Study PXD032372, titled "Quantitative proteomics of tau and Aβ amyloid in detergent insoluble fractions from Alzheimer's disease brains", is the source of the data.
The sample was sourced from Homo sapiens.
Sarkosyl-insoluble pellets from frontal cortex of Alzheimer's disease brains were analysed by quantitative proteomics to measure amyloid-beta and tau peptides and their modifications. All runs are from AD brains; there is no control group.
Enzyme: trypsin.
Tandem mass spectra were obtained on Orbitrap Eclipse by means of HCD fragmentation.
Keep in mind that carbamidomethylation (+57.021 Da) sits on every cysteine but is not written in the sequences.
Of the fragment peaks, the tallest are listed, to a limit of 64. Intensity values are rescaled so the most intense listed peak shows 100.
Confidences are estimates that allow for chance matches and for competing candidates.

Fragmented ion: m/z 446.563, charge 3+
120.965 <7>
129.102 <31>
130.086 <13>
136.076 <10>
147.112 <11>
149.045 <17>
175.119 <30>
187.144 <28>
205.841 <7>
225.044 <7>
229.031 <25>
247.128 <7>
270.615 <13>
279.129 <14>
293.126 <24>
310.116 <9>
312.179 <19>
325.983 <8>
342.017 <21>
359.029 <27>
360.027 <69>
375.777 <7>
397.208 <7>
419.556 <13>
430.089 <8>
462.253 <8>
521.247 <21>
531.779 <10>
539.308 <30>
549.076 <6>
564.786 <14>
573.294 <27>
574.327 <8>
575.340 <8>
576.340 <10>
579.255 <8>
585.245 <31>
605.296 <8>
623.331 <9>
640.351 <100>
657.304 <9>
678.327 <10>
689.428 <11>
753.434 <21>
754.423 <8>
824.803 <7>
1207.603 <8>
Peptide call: KM[+15.9949]GDHLTNLHR, 0.99
PTMs: oxidation on M2 | Calculated monoisotopic mass: 1336.6670 Da | Cleavages seen: 7 of 10 | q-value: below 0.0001 | Protein match: Ferritin light chain (FTL, P02792) | Location: 144-154
Peaks accounted for: 175.119 = y1; 293.126 = b5(2+); 310.116 = int. GDH; 312.179 = y2; 521.247 = b5-CH4SO; 531.779 = y9(2+); 539.308 = y4; 573.294 = y10-CH4SO(2+); 585.245 = b5; 605.296 = y10(2+); 623.331 = y5-NH3; 640.351 = y5; 753.434 = y6